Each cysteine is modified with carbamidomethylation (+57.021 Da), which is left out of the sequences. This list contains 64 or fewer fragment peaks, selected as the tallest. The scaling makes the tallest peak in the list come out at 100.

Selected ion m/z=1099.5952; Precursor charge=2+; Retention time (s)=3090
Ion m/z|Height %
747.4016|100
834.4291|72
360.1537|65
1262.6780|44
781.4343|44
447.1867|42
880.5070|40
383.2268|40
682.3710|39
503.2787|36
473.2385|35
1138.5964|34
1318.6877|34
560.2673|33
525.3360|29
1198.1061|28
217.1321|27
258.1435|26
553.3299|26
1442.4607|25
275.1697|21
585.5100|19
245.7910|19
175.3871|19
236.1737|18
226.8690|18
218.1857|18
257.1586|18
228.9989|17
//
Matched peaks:
ion	m/z
b2-H2O+	236.1737
y2-H2O+	257.1586
y2-NH3+	258.1435
y2+	275.1697
int. PFD	360.1537
b3+	383.2268
int. SPFD	447.1867
int. PFDL	473.2385
y4+	503.2787
a5+	525.3360
b5+	553.3299
b6+	682.3710
y6+	747.4016
b7+	781.4343
y7+	834.4291
b8+	880.5070
b10+	1138.5964
y11+	1318.6877
Top candidate: [Delta:H(2)C(2)]-KVEGIEVVEEIISPFDLQK (90%)
Mass error: -5.6 ppm
Cleavages seen: 10 of 18
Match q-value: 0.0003
From protein: branched-chain-amino-acid transaminase (Fjoh_0141, A5FNP0)
Protein's organism: Flavobacterium johnsoniae

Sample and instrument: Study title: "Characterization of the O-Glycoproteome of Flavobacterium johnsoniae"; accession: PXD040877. This one is from Flavobacterium johnsoniae UW101. The sample: strain: UW101; material: soluble fraction; extract: SDS-PAGE gel bands, trypsin digest. The digesting enzyme was trypsin. Instrument for these spectra: Orbitrap Fusion Lumos.